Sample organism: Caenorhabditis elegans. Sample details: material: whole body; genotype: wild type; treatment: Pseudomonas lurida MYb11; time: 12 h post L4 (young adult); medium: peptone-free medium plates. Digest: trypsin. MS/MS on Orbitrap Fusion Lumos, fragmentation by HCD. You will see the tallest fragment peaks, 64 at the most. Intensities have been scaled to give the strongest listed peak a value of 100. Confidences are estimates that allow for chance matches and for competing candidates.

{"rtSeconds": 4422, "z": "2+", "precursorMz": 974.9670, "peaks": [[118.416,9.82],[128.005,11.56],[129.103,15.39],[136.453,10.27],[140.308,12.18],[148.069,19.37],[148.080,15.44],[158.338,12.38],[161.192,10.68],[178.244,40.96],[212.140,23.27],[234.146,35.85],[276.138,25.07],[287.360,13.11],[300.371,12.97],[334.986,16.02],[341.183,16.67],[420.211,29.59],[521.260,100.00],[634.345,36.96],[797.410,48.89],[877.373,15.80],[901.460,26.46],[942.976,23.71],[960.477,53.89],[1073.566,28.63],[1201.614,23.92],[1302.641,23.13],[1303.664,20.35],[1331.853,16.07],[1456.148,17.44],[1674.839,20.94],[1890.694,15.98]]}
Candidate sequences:
#1 M(+15.99)KENQTQIYYITGESK | 99%
Mods: oxidation on M1
Monoisotopic mass: 1947.9248 Da
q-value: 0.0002
Source protein: Heat shock protein 90 (hsp-90, Q18688)
Position in protein: 454-469
Measured neutral mass: 1947.919 Da
Peak labels: y2 at 234.146, y4 at 420.211, y5 at 521.260, y6 at 634.345, y7 at 797.410, y8 at 960.477, y9 at 1073.566, y10 at 1201.614, y15++ at 901.460, b2 at 276.138, y1-H2O at 129.103, b2-CH4SO at 212.140, b3-CH4SO at 341.183, precursor-CH4SO++ at 942.976